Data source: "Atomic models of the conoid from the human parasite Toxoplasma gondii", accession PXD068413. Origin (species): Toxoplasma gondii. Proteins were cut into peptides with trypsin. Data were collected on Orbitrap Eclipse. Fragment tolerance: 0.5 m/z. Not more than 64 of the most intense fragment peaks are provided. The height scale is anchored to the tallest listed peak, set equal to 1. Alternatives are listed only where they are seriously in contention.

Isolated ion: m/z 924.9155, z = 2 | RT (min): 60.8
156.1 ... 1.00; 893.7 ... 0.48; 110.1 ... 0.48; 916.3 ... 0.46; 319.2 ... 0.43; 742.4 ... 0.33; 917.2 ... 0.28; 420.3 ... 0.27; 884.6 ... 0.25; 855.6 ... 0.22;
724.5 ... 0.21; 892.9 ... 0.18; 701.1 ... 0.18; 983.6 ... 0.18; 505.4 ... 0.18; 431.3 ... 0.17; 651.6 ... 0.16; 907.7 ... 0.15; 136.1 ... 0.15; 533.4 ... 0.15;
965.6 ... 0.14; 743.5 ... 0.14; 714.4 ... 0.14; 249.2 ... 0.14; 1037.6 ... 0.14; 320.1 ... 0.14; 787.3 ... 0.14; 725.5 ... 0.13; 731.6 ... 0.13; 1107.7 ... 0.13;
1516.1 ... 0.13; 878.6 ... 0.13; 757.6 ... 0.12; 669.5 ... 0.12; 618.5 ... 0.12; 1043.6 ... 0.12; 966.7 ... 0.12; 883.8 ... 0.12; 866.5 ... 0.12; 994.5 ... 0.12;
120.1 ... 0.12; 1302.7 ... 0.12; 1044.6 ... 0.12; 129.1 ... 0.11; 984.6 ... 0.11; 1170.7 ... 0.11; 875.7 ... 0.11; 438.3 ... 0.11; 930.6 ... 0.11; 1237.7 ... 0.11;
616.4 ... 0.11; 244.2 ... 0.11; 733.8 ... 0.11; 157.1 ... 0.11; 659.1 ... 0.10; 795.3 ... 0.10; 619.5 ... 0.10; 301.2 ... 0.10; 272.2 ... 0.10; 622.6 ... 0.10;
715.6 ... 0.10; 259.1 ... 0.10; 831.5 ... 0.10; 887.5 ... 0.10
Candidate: EFGDVGHLQADM(+15.99)ITYH [almost certain, 99%]
Modified residues: oxidation on M12 | Theoretical neutral mass: 1847.8148 Da | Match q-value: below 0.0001 | Species: Toxoplasma gondii | Neutral mass: 1847.816 Da | Stretches of unproven order: E1-D4, G6-H7, D11-M12
Peak assignments:
156.1 y1
110.1 Imm-H
916.3 precursor-H2O(2+)
319.2 y2
742.4 b7
420.3 y3
855.6 b8
701.1 y12(2+)
983.6 b9
431.3 b4-H2O
651.6 y11(2+)
136.1 Imm-Y
533.4 y4
965.6 b9-H2O
743.5 b7 isotope
714.4 a7
249.2 a2
1037.6 b10-NH3
1107.7 y9
866.5 y7
994.5 y8
120.1 Imm-F
984.6 b9 isotope
795.3 y6
301.2 y2-H2O
259.1 b2-H2O